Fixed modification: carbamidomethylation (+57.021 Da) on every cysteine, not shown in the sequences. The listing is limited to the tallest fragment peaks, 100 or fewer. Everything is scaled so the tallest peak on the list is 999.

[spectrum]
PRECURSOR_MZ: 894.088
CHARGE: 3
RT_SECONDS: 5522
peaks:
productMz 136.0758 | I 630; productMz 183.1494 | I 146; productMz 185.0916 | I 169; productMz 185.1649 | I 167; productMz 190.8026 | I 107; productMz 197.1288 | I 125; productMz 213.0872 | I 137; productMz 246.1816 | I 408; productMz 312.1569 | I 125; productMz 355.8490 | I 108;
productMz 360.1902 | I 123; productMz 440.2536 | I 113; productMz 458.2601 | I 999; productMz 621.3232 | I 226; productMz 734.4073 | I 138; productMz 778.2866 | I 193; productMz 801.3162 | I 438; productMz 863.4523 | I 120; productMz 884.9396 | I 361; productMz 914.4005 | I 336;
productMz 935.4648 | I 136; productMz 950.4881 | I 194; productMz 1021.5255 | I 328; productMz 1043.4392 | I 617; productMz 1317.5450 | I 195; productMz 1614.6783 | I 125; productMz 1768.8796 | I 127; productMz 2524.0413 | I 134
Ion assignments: {"136.08": "Y immonium", "185.09": "int(PS)", "213.09": "int(PD)", "246.18": "y2", "312.16": "int(PDV)", "440.25": "y4-H2O", "458.26": "y4", "621.32": "y5", "734.41": "y6", "801.32": "b7", "863.45": "y7", "914.40": "b8", "950.49": "y8", "1021.53": "y9", "1043.44": "b9"}
Candidates, best first:
1) GDHTNFEIEPSFGVEASELYPDVK | 90%
Molecular formula: C120H174N28O42
Calculated mass: 2679.2340 Da
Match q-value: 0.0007
Organism: Cajanus cajan
Neutral mass: 2679.242 Da
Stretches of unproven order: G1-E7, P10-E15, P21-D22, V23-K24

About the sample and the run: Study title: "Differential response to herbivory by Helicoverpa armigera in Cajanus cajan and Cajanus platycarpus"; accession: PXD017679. Sample source (organism): Cajanus cajan. The sample: material: leaf. Proteolysis: trypsin. Which instrument? Q Exactive HF.